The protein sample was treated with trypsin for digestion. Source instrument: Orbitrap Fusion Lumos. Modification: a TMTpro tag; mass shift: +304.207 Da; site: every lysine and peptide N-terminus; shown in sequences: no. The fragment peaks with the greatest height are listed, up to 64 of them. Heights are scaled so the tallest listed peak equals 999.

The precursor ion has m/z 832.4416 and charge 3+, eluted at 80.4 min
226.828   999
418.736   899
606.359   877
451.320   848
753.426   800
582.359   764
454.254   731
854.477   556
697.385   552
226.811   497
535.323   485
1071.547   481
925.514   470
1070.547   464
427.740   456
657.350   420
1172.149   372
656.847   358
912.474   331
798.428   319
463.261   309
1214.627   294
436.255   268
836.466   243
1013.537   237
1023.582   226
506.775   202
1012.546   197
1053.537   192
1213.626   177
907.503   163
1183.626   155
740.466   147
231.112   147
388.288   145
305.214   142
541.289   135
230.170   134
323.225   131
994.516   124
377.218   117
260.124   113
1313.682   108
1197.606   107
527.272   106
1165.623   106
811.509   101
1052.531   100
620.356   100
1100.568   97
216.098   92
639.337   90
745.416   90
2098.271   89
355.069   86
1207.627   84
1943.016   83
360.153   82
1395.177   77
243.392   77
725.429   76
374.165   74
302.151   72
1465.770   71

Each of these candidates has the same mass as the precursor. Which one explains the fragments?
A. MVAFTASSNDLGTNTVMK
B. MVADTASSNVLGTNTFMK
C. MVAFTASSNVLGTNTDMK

C, which is MVAFTASSNVLGTNTDMK.

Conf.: 99%
Fragment ions: 451.32 is y1, 582.36 is y2, 697.39 is y3, 798.43 is y4, 912.47 is y5, 1013.54 is y6, 1070.55 is y7, 1183.63 is y8, 436.26 is b1, 535.32 is b2, 606.36 is b3, 753.43 is b4, 854.48 is b5, 925.51 is b6, 1012.55 is b7, 1213.63 is b9, 1052.53 is y7-18, 1165.62 is y8-18, 836.47 is b5-18, 907.50 is b6-18, 1465.77 is b12-17, 725.43 is a4, 216.10 is TN internal, 260.12 is TAS internal, 360.15 is ASSN internal, 374.17 is GTNT internal, 305.21 is cleaved tag, 1071.55 is y7 iso1